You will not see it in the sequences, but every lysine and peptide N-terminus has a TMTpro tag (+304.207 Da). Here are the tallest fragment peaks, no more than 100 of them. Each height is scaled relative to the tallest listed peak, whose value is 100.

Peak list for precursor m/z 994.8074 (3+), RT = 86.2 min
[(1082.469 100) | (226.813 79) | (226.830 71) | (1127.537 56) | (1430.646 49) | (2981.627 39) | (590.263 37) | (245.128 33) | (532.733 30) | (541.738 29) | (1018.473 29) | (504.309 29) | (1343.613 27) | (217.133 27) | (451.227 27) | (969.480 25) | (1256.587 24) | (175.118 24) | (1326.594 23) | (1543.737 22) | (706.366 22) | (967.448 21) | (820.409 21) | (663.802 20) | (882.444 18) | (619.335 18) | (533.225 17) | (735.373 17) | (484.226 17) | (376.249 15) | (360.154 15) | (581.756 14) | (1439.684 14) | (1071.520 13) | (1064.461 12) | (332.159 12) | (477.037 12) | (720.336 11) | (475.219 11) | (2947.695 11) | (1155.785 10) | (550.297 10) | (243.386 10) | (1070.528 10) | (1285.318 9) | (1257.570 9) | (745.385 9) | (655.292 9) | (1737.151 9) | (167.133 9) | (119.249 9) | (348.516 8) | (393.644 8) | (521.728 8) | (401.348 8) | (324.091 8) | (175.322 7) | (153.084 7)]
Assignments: 175.118 -> y1, 451.227 -> y3, 550.297 -> y4, 735.373 -> y6, 882.444 -> y7, 969.480 -> y8, 1070.528 -> y9, 1127.537 -> y10, 1256.587 -> y11, 1343.613 -> y12, 1430.646 -> y13, 1543.737 -> y14, 376.249 -> b1, 504.309 -> b2, 619.335 -> b3, 706.366 -> b4, 820.409 -> b5, 967.448 -> b6, 1082.469 -> b7, 1326.594 -> b9, 1439.684 -> b10, 663.802 -> y12-NH3++, 1018.473 -> b7-CH4SO, 1064.461 -> b7-H2O, 217.133 -> PF-CO internal, 245.128 -> PF internal, 360.154 -> DPF internal
Hits: {"AQDSNM[+15.9949]DPFIISSEGTSFANVFER": 0.99}
Mods: oxidation on M6 | Elemental formula: C123[13C]7H197N31[15N]2O45S | Theoretical neutral mass: 2981.4038 Da | Precursor mass error: -1.1 ppm | Explained intensity: 57% | Cleavages seen: 20 of 23 | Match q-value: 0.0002 | Protein match: Putative type 4 fimbrial biogenesis protein PilM (pilM, Q6MMP1) | Residues: 243-266 | Precursor neutral mass: 2981.400 Da

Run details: Sample organism: Bdellovibrio bacteriovorus HD100. Recorded for this sample: strain: HD100 and K-12 MG1655; material: cell pellet; genotype: wild type; medium: Ca/HEPES buffer. Digested with trypsin. Instrument | Orbitrap Fusion Lumos.